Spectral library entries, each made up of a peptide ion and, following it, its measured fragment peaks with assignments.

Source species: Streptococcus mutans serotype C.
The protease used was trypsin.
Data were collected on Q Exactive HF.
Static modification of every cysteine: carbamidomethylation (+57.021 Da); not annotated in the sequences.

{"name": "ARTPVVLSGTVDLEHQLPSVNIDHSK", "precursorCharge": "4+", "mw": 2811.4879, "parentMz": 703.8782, "peaks": [[194.008, 4], [199.180, 6], [199.629, 6], [201.123, 19], [213.160, 15], [217.292, 24], [225.099, 4], [226.119, 6], [227.173, 4], [243.145, 8], [271.140, 50], [296.197, 5, "PVV internal"], [303.656, 15], [327.168, 4], [370.208, 12], [371.205, 21, "y3"], [389.179, 12], [407.216, 5], [472.229, 5], [486.231, 12, "y4"], [488.249, 5], [497.319, 12, "a5"], [498.762, 5, "y9^2"], [525.315, 61, "b5"], [596.386, 22, "a6"], [623.279, 7], [624.383, 100, "b6"], [647.353, 12], [709.468, 5, "a7"], [713.354, 20, "y6"], [737.473, 23, "b7"], [797.454, 6], [838.442, 5], [842.466, 24], [852.460, 6, "b16^2"], [852.949, 5], [866.423, 6, "y15^2"], [873.444, 53], [874.453, 80], [881.517, 5, "b9"], [899.446, 5, "y8"], [936.471, 5], [949.492, 6], [967.451, 6], [979.486, 6, "y9-NH3"], [993.472, 6], [994.995, 6, "y18^2"], [996.507, 57, "y9"], [1036.506, 30], [1037.517, 73], [1080.523, 13], [1109.595, 11, "y10"], [1110.569, 7], [1135.571, 7, "y21-H2O^2"], [1136.587, 35], [1137.573, 14], [1220.619, 5, "y11-NH3"], [1359.706, 6], [1374.705, 6, "y12"], [1690.413, 5]]}
P(correct): 0.99